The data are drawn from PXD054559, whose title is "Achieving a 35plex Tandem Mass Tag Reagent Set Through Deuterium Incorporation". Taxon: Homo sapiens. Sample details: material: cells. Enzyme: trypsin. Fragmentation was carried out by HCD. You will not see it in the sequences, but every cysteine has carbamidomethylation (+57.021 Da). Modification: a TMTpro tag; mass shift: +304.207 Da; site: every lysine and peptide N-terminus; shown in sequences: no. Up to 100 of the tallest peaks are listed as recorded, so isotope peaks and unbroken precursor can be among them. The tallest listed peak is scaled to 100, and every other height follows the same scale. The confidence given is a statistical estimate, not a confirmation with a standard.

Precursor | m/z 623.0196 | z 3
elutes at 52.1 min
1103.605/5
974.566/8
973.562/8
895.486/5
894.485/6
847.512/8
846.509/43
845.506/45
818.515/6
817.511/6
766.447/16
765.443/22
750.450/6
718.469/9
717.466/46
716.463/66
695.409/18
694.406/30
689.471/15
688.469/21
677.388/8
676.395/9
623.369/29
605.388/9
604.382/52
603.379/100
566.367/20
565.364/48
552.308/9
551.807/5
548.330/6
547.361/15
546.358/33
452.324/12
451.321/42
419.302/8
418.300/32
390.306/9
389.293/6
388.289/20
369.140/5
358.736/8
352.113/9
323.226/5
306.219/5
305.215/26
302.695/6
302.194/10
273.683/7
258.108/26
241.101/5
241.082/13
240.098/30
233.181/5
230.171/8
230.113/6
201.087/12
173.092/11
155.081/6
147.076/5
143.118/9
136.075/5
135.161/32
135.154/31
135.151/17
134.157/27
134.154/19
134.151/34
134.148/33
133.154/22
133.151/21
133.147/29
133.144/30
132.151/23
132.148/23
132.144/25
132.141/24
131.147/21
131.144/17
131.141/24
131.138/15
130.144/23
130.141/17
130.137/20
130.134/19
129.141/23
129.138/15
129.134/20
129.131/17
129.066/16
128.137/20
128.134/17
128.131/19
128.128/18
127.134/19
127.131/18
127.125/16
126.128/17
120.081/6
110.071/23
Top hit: LQGLEQEAENK (99%)
Mods: only the fixed ones
Chemical formula: C68[13C]14H137N17[15N]4O27
Precursor mass error: +1.4 ppm
Share of listed intensity explained: 87%
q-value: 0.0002
Taxon: Homo sapiens
Precursor neutral mass: 1866.037 Da
Residues the ladder does not order: none
Annotation: reporter (126.128) | reporter (127.125) | reporter (127.131) | reporter (127.134) | reporter (128.128) | reporter (128.131) | reporter (128.134) | reporter (128.137) | reporter (129.131) | reporter (129.134) | reporter (129.138) | reporter (129.141) | reporter (130.134) | reporter (130.137) | reporter (130.141) | reporter (130.144) | reporter (131.138) | reporter (131.141) | reporter (131.144) | reporter (131.147) | reporter (132.141) | reporter (132.144) | reporter (132.148) | reporter (132.151) | reporter (133.144) | reporter (133.147) | reporter (133.151) | reporter (133.154) | reporter (134.148) | reporter (134.151) | reporter (134.154) | reporter (134.157) | reporter (135.151) | reporter (135.154) | reporter (135.161) | int. EA-CO (173.092) | int. EA (201.087) | int. EQ-CO (230.113) | int. EQ-H2O (240.098) | int. EQ-H2O M+1 (241.101) | int. EQ (258.108) | intact tag (305.215) | intact tag M+1 (306.219) | a1 (390.306) | b1 (418.300) | b1 M+1 (419.302) | y1 (451.321) | y1 M+1 (452.324) | b2 (546.358) | b2 M+1 (547.361) | y2 (565.364) | y2 M+1 (566.367) | b3 (603.379) | b3 M+1 (604.382) | b3 M+2 (605.388) | y3-H2O (676.395) | a4 (688.469) | a4 M+1 (689.471) | y3 (694.406) | y3 M+1 (695.409) | b4 (716.463) | b4 M+1 (717.466) | b4 M+2 (718.469) | y4 (765.443) | y4 M+1 (766.447) | a5 (817.511) | a5 M+1 (818.515) | b5 (845.506) | b5 M+1 (846.509) | b5 M+2 (847.512) | y5 (894.485) | y5 M+1 (895.486) | b6 (973.562) | b6 M+1 (974.566)